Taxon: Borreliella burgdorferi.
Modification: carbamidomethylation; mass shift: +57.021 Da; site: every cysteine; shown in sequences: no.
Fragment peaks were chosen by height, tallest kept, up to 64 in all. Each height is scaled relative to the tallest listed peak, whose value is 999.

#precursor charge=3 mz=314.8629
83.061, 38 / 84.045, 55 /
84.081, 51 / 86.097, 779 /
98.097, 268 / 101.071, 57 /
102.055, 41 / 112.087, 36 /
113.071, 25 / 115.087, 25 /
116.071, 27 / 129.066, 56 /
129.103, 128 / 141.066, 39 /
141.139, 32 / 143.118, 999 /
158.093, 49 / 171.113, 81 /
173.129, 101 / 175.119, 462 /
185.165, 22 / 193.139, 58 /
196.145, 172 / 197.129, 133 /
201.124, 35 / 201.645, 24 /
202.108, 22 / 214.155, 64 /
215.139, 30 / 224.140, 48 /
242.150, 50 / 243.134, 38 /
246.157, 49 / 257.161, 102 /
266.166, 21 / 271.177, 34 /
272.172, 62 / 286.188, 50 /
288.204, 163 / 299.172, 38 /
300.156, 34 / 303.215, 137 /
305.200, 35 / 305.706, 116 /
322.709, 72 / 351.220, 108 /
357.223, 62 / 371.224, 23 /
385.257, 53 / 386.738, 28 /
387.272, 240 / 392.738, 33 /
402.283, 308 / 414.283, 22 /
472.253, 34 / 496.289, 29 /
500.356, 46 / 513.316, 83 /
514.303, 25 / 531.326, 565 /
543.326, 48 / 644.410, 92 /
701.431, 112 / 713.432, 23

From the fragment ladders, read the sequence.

The precursor ion (m/z 314.8629, charge 3+) has a neutral mass of 941.567 Da.

Series: y; read from: C-terminus; start: water plus a proton (19.018):
y1 175.119: +156.101 = R
y2 303.215: +128.096 = K
y3 402.283: +99.068 = V
y4 531.326: +129.043 = E
y5 644.410: +113.084 = L/I
Gap from the last y ion to MH+: 298.16 = residues left unassigned

Combined: [gap 298.16]LEVKR. These steps give only the mass of each gap. L = Leu or Ile.

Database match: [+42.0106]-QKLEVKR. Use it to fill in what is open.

298.16 Da is [+42.0106]-QK, whose residues add up to 298.164.
Calculated mass 941.566 Da; observed 941.567 Da.

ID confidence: 0.99
Peaks accounted for: {"84.05": "E-H2O immonium", "84.08": "K-NH3 immonium", "86.10": "L/I immonium", "101.07": "Q immonium", "102.06": "E immonium", "112.09": "R-NH3 immonium", "158.09": "y1-NH3", "175.12": "y1", "201.65": "y3(2+)", "215.14": "int LE-CO", "243.13": "int LE", "257.16": "y4-H2O(2+)", "266.17": "y4(2+)", "271.18": "a2", "286.19": "y2-NH3", "299.17": "b2", "303.22": "y2", "322.71": "y5(2+)", "371.22": "int KLE", "385.26": "y3-NH3", "402.28": "y3", "513.32": "y4-H2O", "514.30": "y4-NH3", "531.33": "y4", "644.41": "y5"}